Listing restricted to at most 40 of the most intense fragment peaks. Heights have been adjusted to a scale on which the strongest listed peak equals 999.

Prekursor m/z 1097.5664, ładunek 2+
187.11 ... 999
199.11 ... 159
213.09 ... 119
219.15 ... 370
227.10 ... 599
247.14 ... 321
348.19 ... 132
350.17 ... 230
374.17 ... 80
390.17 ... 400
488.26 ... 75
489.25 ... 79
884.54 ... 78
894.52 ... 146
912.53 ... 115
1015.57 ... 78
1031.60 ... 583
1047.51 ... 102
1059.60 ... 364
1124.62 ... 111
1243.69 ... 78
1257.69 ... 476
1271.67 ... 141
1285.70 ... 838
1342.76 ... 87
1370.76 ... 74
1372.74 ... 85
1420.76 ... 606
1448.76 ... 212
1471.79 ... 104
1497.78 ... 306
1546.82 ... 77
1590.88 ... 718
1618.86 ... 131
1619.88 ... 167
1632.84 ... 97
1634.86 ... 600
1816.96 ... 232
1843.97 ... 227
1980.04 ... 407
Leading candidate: FVTPDPAYRPLITFPEYPA (prob. 99%)
PTMs: none; Chemical formula: C107H152N22O28; Share of listed intensity explained: 50%; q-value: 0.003; Neutral mass: 2193.118 Da; Cleavage: one end was not made by the enzyme; Order not shown by the fragments: F1-V2, P4-D5, P6-I12, P15-E16, P18-A19
Identified fragments: y2 187.11, y3 350.17, y14 1634.86, b2 247.14, b3 348.19, b12 1370.76, b13 1471.79, b14 1618.86, y11-18 1285.70, y12-18 1448.76, a2 219.15, a14 1590.88, int. FPE 374.17, int. PEY 390.17, int. PAYR 488.26, b14+i 1619.88

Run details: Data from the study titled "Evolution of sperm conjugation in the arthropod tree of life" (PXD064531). Conditions of this sample: organism: Cuerna striata; material: spermatostyles (pooled from several males); extract: SDS-PAGE gel slice, in-gel tryptic digest; fraction: gel slice 4. Enzyme: trypsin. Measured on Orbitrap Fusion Lumos.